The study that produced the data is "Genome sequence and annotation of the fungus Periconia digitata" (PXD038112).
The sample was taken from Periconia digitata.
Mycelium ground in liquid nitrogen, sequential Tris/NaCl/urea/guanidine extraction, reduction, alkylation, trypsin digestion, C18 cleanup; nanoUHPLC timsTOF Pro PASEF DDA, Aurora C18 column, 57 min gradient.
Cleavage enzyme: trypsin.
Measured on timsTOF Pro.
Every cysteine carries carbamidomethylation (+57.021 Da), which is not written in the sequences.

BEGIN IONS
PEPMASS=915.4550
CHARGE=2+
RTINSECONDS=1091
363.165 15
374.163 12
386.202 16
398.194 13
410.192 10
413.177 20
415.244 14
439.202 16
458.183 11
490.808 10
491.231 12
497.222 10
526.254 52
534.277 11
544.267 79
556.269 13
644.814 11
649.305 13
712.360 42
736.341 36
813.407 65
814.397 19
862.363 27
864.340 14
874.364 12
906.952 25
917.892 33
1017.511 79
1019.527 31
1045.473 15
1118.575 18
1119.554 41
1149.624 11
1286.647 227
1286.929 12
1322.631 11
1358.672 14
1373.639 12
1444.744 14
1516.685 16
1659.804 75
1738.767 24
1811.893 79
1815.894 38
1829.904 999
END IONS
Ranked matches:
* GLSQSAPATPIASTGSEGAK (90%)
Formula: C76H128N22O30
Monoisotopic mass: 1828.9167 Da
Mass error: -11.6 ppm
Backbone bonds with an ion: 7 of 19
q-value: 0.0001
Species: Periconia digitata
Measured neutral mass: 1828.895 Da
Order not fixed by the main ion series: G1-L2, S3-Q4, S5-A6, P7-A8, P10-A12, T14-K20
Assignments: int(SQSA) 374.163 | b_4 386.202 | b_6-H2O 526.254 | b_6 544.267 | y_7 649.305 | b_8 712.360 | y_8 736.341 | b_9 813.407 | parent-NH3++ 906.952 | y_11 1017.511 | y_12 1118.575 | y_14 1286.647 | b_15-NH3 1322.631 | y_16 1444.744 | y_18 1659.804 | parent 1829.904